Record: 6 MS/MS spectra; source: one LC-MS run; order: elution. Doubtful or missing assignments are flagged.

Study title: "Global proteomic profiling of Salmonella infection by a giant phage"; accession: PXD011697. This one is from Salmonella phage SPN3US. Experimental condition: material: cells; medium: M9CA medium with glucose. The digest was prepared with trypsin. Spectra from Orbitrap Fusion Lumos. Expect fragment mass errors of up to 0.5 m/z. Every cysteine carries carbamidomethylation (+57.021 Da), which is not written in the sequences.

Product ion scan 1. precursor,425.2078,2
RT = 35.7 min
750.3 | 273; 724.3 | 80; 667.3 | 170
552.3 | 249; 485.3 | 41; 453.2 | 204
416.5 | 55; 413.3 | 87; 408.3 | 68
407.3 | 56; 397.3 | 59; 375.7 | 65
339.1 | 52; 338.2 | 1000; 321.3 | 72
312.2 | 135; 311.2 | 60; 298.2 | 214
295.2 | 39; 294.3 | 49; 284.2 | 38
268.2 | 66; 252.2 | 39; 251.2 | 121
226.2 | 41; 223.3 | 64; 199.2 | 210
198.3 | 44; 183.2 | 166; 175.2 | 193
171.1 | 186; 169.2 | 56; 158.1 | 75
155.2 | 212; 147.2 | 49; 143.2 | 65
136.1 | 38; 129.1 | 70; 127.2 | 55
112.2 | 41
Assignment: [+26.0157]-VGDVDYR 80%
Ions assigned: 338.2 y2, 552.3 y4, 298.2 b3, 155.2 a2, 453.2 y3, 175.2 y1, 667.3 y5, 183.2 b2, 724.3 y6, 158.1 y1-NH3, 397.3 b4, 136.1 imm(Y)

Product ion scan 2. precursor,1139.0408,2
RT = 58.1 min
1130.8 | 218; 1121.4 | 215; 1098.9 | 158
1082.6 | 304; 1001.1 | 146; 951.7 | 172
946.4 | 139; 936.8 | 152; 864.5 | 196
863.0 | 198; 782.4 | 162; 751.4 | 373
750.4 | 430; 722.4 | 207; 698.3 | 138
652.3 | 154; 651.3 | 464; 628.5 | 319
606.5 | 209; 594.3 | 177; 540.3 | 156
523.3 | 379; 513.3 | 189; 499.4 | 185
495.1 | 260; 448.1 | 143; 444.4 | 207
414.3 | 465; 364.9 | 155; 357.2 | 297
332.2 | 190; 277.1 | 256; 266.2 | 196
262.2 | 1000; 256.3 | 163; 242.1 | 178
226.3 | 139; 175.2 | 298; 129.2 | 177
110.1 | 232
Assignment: GSIQHQVLTTCGGENVFADSR with an M+1 precursor 90%
Molecular formula: C94H150N30O34S
Theoretical neutral mass: 2275.0651 Da
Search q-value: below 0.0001
Residues the ladder does not order: G1-H5, L8-T10, C11-F17, A18-D19
Ions assigned: 262.2 y2, 651.3 b6, 750.4 b7, 523.3 b5, 175.2 y1, 110.1 imm(H), 606.5 y11²⁺, 722.4 a7, 652.3 b6 iso1, 1001.1 y18-H2O²⁺, 448.1 y4, 946.4 b9-H2O or y17²⁺, 698.3 y13-H2O²⁺

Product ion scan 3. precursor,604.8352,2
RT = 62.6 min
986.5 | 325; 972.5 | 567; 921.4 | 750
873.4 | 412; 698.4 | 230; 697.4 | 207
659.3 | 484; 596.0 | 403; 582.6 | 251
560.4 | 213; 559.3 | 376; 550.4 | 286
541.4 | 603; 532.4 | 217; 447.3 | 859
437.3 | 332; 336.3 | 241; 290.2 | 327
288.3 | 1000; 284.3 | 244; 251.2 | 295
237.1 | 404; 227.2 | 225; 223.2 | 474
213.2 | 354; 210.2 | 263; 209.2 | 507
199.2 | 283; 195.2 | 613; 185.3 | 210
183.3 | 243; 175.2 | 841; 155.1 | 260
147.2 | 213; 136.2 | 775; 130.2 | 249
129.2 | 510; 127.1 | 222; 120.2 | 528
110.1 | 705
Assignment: [+26.0157]-PVITLPDGSQR 80%
Ions assigned: 447.3 y4, 175.2 y1, 195.2 a2, 659.3 y6, 223.2 b2, 873.4 y8, 596.0 precursor-H2O²⁺, 437.3 b4, 986.5 y9, 550.4 b5, 336.3 b3, 532.4 b5-H2O

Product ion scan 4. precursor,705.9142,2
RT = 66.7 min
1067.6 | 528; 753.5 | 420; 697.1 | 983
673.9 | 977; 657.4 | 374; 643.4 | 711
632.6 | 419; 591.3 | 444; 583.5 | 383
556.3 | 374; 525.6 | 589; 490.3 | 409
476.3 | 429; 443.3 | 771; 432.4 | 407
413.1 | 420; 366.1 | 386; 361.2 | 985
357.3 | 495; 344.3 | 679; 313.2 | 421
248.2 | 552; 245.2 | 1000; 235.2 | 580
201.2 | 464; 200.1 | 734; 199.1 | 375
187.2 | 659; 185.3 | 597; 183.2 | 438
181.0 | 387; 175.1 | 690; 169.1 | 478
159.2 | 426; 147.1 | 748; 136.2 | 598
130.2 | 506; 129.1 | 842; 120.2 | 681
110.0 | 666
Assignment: M[+15.9949]PVSLIHALALTK with an M+1 precursor 99%
Molecular formula: C64H112N16O17S
Theoretical neutral mass: 1408.8112 Da
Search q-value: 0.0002
Residues the ladder does not order: M1-P2, S4-I6, H7-L9
Ions assigned: 245.2 b2, 361.2 y3, 129.1 y1-H2O, 147.1 y1, 120.2 a1, 344.3 b3, 110.0 imm(H), 248.2 y2, 753.5 y7, 432.4 y4, 583.5 y11²⁺, 657.4 b6

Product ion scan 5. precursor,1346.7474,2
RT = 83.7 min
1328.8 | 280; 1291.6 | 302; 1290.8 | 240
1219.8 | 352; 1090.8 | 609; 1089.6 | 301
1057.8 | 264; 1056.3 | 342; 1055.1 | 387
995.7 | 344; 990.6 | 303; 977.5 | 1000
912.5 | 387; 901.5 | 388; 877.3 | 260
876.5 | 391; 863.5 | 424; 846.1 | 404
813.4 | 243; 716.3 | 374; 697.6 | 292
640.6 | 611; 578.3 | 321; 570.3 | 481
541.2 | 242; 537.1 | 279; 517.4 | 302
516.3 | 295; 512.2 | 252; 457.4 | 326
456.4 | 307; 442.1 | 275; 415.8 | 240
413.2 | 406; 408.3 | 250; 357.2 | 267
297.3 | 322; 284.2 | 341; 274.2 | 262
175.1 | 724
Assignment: AVLEVAGVHNVLAKAYGSTNPINVVR with an M+1 precursor 85%
Molecular formula: C120H199N35O35
Theoretical neutral mass: 2690.4868 Da
Residues the ladder does not order: A1-L3, G7-V8, L12-K14, Y16-S18, T19-N20, P21-V24
Ions assigned: 977.5 y18²⁺, 175.1 y1, 1090.8 y21²⁺, 413.2 b4, 876.5 b9, 912.5 y8, 1055.1 y20²⁺, 1219.8 y11, 284.2 b3, 990.6 b10, 1089.6 b11, 697.6 y6, 274.2 y2, 877.3 b9 iso1, 512.2 b5, 1290.8 y12

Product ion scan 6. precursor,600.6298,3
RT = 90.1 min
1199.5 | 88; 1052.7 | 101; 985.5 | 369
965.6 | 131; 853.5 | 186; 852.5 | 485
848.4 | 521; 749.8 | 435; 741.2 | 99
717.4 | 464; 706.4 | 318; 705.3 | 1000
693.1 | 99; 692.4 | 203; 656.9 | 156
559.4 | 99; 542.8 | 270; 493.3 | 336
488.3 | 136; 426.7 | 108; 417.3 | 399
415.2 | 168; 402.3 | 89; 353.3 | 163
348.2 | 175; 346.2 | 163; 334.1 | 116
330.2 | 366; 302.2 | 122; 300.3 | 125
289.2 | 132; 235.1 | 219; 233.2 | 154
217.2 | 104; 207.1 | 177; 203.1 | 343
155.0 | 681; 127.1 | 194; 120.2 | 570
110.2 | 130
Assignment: [+26.0157]-AGFDAIDVHMSDLLGGR 90%
Theoretical neutral mass: 1798.8672 Da
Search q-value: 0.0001
Residues the ladder does not order: A1-G2, D7-V8, S11-L13, G15-R17
Ions assigned: 155.0 b2, 120.2 imm(F), 848.4 y8, 717.4 y7, 749.8 y14²⁺, 417.3 b4, 985.5 y9, 493.3 y9²⁺, 692.4 y13²⁺, 127.1 a2, 656.9 y12²⁺, 488.3 b5, 289.2 y3, 110.2 imm(H), 302.2 b3, 402.3 y4, 1199.5 y11